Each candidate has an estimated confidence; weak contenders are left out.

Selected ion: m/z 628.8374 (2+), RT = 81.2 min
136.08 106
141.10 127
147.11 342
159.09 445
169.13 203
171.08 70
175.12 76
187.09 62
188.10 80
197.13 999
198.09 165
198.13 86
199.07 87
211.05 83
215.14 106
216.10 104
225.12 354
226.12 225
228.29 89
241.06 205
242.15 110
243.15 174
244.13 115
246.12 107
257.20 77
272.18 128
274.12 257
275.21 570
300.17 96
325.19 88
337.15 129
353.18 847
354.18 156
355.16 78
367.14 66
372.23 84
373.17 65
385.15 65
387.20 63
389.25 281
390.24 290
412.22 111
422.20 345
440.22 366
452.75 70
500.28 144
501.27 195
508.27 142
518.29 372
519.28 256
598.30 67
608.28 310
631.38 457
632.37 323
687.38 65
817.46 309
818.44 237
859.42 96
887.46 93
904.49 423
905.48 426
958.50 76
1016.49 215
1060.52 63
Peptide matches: {"[Gln->pyro-Glu]-QIQSWIENKK": "99%"}
Chemical formula: C57H89N15O17 | Monoisotopic mass: 1255.6561 Da | Precursor error: +3.3 ppm | Matched intensity: 67% | Bond coverage: 8 of 9 | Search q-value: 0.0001 | Residues whose order the peaks leave open: Q1-I2
Assignments:
y1	147.11
immonium W	159.09
internal QS-CO	188.10
a2	197.13
internal QS-H2O	198.09
internal QS	216.10
b2	225.12
internal IQ	242.15
internal NK	243.15
internal SW-CO	246.12
y2-H2O	257.20
internal WI-CO	272.18
internal SW	274.12
y2	275.21
internal WI	300.17
a3	325.19
b3	353.18
y3-NH3	372.23
internal SWI	387.20
y3	389.25
a4	412.22
b4-H2O	422.20
b4	440.22
y7^2	452.75
y4-H2O	500.28
y4-NH3	501.27
y8-NH3^2	508.27
y4	518.29
b5-H2O	608.28
y5	631.38
y6	817.46
y7-NH3	887.46
y7	904.49

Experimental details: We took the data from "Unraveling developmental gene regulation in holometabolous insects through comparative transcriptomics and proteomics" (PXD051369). The specimen is from Bombyx mori. Recorded for this sample: material: whole animal; time: egg, freshly laid (white); stage: egg. The protein sample was treated with trypsin for digestion. The instrument was Orbitrap Exploris 480, and the fragmentation method was HCD.